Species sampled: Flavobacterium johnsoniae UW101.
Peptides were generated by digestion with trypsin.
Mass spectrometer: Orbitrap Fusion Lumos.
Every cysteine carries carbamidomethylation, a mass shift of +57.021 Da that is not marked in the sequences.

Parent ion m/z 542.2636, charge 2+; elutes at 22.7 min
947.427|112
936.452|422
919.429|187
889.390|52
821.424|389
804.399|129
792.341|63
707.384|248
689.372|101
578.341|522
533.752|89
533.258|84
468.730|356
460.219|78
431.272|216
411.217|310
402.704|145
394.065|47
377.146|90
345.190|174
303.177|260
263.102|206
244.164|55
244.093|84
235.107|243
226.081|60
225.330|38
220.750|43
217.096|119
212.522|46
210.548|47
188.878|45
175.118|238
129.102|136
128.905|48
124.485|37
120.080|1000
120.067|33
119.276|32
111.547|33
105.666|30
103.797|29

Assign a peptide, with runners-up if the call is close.
FDNEFKQR
P(correct): 99%
Not ruled out: nothing close

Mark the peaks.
{"Imm-F": 120.080, "y1": 175.118, "NE-18 internal": 226.081, "a2": 235.107, "NE internal": 244.093, "b2": 263.102, "y2": 303.177, "y5-18(2+)": 345.190, "b3": 377.146, "y6-17(2+)": 402.704, "y6(2+)": 411.217, "y3": 431.272, "y7-17(2+)": 460.219, "y7(2+)": 468.730, "prec-18(2+)": 533.258, "prec-17(2+)": 533.752, "y4": 578.341, "y5-18": 689.372, "y5": 707.384, "y6-17": 804.399, "y6": 821.424, "y7-17": 919.429, "y7": 936.452}

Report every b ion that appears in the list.
b2 and b3.

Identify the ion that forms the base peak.
m/z 120.080 is due to Imm-F, that is, the immonium ion of phenylalanine.